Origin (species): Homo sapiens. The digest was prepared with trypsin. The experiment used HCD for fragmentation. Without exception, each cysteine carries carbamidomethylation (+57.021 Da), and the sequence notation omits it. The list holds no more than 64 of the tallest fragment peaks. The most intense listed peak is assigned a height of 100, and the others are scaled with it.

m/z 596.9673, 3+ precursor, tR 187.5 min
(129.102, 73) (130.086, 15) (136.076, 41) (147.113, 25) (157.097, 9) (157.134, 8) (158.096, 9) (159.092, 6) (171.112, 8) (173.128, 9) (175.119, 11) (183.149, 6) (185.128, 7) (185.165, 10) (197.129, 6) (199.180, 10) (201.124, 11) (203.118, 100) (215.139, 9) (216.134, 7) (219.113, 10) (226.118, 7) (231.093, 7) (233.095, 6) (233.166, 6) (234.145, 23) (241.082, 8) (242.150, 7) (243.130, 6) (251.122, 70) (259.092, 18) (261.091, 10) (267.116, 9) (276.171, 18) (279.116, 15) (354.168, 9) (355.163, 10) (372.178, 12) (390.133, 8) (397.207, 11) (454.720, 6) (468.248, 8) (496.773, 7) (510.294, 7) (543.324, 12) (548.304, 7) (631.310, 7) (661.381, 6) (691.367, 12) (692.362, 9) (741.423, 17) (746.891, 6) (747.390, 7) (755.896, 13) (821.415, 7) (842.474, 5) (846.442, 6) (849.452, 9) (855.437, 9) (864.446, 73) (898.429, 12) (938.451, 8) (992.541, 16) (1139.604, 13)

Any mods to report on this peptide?
No modifications to list.

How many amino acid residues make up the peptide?
Peptide length = 14 residues.

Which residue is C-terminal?
Lysine, K.

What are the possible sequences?
FMEELFKPQELYSK
Assignment confidence: very high

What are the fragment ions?
147.113 y1; 234.145 y2; 397.207 y3; 510.294 y4; 864.446 y7; 992.541 y8; 496.773 y8^2+; 1139.604 y9; 691.367 y11^2+; 755.896 y12^2+; 821.415 y13^2+; 279.116 b2; 129.102 y1-H2O; 130.086 y1-NH3; 216.134 y2-H2O; 846.442 y7-H2O; 746.891 y12-H2O^2+; 747.390 y12-NH3^2+; 454.720 b7-NH3^2+; 251.122 a2; 226.118 int(PQ); 233.095 int(ME-CO); 241.082 int(EE-H2O); 259.092 int(EE); 261.091 int(ME); 276.171 int(FK); 354.168 int(EEL-H2O); 355.163 int(PQE); 372.178 int(EEL); 390.133 int(MEE); 468.248 int(PQEL); 631.310 int(PQELY); 136.076 Imm-Y

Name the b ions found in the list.
b2.

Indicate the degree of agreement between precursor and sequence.
Theory gives m/z 596.9674; the error is then -0.2 ppm.